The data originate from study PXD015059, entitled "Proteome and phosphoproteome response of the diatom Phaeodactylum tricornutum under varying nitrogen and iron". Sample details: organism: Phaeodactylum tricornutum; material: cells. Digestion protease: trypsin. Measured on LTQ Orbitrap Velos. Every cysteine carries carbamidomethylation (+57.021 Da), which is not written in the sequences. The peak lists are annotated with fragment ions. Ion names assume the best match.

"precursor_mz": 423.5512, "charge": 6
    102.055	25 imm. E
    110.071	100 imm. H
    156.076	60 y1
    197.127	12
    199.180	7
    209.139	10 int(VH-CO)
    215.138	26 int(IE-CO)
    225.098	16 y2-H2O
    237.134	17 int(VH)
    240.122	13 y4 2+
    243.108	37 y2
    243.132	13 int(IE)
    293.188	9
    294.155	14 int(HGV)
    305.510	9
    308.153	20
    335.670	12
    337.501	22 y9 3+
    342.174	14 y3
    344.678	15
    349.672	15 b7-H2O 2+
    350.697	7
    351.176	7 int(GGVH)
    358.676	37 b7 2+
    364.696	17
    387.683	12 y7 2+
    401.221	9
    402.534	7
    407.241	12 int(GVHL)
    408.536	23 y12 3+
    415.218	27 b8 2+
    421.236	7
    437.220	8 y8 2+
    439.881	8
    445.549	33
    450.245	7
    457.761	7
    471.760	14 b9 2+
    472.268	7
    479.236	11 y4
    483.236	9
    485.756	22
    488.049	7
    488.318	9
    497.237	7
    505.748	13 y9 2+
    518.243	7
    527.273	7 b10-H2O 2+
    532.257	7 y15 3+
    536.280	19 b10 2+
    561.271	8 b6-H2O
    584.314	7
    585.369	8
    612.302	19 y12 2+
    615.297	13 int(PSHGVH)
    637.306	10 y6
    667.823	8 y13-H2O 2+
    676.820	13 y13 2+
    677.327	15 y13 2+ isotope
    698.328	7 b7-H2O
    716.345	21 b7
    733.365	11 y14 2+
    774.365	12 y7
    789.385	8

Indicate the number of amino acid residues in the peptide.
24 amino acid residues.

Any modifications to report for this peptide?
Modifications to report: none.

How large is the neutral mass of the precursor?
Neutral mass: 2535.264 Da; formula: (m/z − 1.00728) × 6.

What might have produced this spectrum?
TPSHGVHLIEIEGGVHVHSAHVSH (0.99)

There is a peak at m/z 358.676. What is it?
That peak, m/z 358.676, is b7 2+: the first 7 residues (TPSHGVH), charge 2+.

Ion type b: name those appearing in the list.
b7, b8, b9 and b10.

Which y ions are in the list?
y1, y2, y3, y4, y6, y7, y8, y9, y12, y13, y14 and y15.